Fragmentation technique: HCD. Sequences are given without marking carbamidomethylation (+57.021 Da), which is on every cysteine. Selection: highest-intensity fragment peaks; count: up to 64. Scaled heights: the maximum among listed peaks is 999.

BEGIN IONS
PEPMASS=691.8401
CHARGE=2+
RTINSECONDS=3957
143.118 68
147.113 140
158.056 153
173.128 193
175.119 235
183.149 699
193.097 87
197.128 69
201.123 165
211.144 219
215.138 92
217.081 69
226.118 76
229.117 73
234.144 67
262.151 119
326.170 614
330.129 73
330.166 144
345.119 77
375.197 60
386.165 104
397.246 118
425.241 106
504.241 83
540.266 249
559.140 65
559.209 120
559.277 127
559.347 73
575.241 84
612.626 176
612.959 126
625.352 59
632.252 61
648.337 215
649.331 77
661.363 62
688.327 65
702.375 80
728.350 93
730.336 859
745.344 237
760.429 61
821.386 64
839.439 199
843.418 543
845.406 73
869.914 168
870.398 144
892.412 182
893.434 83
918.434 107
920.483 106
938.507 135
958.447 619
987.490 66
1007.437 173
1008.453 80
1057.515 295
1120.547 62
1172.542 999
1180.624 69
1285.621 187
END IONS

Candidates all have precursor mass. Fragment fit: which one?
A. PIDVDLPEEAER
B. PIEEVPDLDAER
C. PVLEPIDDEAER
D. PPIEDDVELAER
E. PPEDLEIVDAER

Choice A (PIDVDLPEEAER).

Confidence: secure, 99%
Interpreted peaks:
- y1+, 175.119
- y3+, 375.197
- y4+, 504.241
- y6+, 730.336
- y7+, 843.418
- y8+, 958.447
- y9+, 1057.515
- y10+, 1172.542
- y11+, 1285.621
- b2+, 211.144
- b3+, 326.170
- b4+, 425.241
- b5+, 540.266
- a2+, 183.149
- a4+, 397.246
- int. ID-CO, 201.123
- int. ID, 229.117
- int. DVD, 330.129